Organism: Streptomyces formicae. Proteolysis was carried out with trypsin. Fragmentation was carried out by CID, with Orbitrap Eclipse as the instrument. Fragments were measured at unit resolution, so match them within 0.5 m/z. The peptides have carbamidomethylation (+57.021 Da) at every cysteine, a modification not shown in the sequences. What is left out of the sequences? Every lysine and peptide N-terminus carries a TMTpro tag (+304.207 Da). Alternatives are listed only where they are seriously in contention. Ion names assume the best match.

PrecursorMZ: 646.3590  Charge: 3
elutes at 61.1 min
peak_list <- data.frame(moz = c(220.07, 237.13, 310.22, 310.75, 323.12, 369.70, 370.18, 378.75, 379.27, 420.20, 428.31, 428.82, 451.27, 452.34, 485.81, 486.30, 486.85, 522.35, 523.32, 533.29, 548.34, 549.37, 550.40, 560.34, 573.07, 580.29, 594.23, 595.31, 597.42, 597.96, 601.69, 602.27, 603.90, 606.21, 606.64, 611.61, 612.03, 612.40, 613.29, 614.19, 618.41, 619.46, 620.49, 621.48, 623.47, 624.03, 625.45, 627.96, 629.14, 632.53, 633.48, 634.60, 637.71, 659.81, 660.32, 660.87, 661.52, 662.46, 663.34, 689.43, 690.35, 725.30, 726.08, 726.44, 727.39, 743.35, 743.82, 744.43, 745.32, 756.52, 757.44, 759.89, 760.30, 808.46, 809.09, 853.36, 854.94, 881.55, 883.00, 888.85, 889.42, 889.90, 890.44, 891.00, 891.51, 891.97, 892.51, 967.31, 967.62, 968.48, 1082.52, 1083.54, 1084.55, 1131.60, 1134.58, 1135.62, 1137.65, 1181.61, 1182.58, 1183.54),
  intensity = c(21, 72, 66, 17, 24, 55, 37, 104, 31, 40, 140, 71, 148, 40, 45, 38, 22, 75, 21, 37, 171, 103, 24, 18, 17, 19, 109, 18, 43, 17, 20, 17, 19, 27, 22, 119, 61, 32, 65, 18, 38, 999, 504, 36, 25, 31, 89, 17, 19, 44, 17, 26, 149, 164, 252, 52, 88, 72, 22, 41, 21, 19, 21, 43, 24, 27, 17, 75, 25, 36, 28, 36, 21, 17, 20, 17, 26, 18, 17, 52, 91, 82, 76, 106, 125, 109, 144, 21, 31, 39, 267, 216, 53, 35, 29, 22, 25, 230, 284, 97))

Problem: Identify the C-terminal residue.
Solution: Lysine, written K.

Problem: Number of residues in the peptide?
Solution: Length: 12 residues.

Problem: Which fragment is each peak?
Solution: 451.27 = y1 | 522.35 = y2 | 619.46 = y3 | 756.52 = y4 | 378.75 = y4^2 | 428.31 = y5^2 | 485.81 = y6^2 | 420.20 = b1 | 533.29 = b2 | 632.53 = b3 | 689.43 = b4 | 967.62 = b6 | 1082.52 = b7 | 1181.61 = b8 | 660.32 = b9^2 | 452.34 = y1 13C | 523.32 = y2 13C | 620.49 = y3 13C | 633.48 = b3 13C | 690.35 = b4 13C | 1083.54 = b7 13C

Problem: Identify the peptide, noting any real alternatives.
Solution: DIVGYDDVHPAK
Estimated probability: 0.99
Lower-ranked matches: none close

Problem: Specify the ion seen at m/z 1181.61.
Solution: m/z 1181.61 is identified as b8, representing the first 8 residues (DIVGYDDV), charge 1+.

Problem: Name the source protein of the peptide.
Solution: Dipeptide-binding ABC transporter, periplasmic substrate-binding component (KY5_5211, A0A291QEU3), residues 143 to 154.

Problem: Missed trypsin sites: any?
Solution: Missed cleavages: none.